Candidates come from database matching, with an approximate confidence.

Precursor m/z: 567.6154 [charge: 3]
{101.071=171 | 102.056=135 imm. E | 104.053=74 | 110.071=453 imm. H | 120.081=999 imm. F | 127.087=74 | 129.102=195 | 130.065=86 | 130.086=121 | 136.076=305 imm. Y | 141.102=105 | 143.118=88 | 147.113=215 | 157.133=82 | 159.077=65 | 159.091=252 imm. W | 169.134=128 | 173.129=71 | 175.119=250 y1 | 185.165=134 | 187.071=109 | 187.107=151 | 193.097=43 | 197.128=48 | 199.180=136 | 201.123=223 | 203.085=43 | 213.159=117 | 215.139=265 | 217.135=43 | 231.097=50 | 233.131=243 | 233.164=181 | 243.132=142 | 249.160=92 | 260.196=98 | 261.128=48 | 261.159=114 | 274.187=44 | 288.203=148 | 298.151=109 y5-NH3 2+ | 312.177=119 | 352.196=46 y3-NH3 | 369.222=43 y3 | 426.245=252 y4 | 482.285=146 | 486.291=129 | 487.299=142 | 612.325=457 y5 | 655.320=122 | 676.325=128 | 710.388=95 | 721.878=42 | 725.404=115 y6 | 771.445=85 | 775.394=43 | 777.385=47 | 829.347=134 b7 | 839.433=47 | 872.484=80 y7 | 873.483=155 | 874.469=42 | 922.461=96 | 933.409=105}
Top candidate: HYTPSENFIWGPPR
Match probability: 90%
Monoisotopic mass: 1699.8107 Da | Precursor mass error: +8.0 ppm | Organism: Homo sapiens | Observed mass: 1699.824 Da | Order not shown by the fragments: H1-N7

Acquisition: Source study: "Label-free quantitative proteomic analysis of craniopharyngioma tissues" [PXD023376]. Source organism: Homo sapiens. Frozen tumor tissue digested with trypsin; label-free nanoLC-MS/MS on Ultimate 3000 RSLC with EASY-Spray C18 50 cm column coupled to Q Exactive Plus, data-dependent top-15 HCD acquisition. Sample conditions: material: tumor tissue; clinical group: adamantinomatous craniopharyngioma. Proteins were subjected to digestion with trypsin. Setup: Q Exactive Plus, HCD.